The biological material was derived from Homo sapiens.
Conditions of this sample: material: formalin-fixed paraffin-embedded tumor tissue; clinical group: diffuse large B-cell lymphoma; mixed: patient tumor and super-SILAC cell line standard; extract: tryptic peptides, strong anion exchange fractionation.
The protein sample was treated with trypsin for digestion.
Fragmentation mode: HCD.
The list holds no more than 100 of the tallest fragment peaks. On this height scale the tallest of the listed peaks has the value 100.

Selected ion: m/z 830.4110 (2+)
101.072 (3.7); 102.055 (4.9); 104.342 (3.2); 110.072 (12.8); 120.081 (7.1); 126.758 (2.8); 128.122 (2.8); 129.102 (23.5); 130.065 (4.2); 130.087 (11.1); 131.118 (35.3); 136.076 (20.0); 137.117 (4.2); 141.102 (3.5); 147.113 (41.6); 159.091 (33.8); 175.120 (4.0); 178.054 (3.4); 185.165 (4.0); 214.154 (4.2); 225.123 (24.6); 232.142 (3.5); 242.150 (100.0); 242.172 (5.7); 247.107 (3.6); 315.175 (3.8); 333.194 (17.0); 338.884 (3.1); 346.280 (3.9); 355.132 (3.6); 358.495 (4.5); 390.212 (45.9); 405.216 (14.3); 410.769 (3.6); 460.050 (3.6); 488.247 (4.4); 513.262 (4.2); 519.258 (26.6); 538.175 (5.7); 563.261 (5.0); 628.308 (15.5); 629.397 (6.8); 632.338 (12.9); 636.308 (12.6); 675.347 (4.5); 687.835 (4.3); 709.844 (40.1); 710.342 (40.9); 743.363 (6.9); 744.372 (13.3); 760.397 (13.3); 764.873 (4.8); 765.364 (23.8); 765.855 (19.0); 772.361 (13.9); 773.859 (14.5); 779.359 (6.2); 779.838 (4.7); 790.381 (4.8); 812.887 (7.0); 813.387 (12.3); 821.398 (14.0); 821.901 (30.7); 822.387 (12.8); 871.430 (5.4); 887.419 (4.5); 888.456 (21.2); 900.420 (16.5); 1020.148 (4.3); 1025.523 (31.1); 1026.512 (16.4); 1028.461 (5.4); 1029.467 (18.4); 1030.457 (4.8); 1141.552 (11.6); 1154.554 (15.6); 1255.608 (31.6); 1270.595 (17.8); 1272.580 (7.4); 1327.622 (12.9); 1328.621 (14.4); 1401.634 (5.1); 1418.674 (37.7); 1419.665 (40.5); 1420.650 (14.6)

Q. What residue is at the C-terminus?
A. K, that is, lysine.

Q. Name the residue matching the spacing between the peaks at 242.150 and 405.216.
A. It works out to 163.066, which fits tyrosine (Y) (residue mass 163.063).

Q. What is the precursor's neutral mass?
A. M = (m/z − 1.00728) × 2 = 1658.807 Da.

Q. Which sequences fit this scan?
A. LQYTEHQQLEGWK 99%

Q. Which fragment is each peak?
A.
- 147.113: y1
- 333.194: y2
- 390.212: y3
- 519.258: y4
- 632.338: y5
- 760.397: y6
- 888.456: y7
- 1025.523: y8
- 513.262: y8 2+
- 1154.554: y9
- 1255.608: y10
- 628.308: y10 2+
- 1418.674: y11
- 709.844: y11 2+
- 773.859: y12 2+
- 242.150: b2
- 405.216: b3
- 772.361: b6
- 900.420: b7
- 1028.461: b8
- 1141.552: b9
- 1270.595: b10
- 1327.622: b11
- 129.102: y1-H2O
- 130.087: y1-NH3
- 743.363: y6-NH3
- 871.430: y7-NH3
- 1401.634: y11-NH3
- 764.873: y12-H2O 2+
- 765.364: y12-NH3 2+
- 225.123: b2-NH3
- 488.247: b4-H2O
- 214.154: a2
- 744.372: a6
- 821.398: p-H2O 2+
- 821.901: p-NH3 2+
- 101.072: immonium Q
- 102.055: immonium E
- 110.072: immonium H
- 136.076: immonium Y
- 159.091: immonium W
- 710.342: y11 2+ isotope
- 1328.621: b11 isotope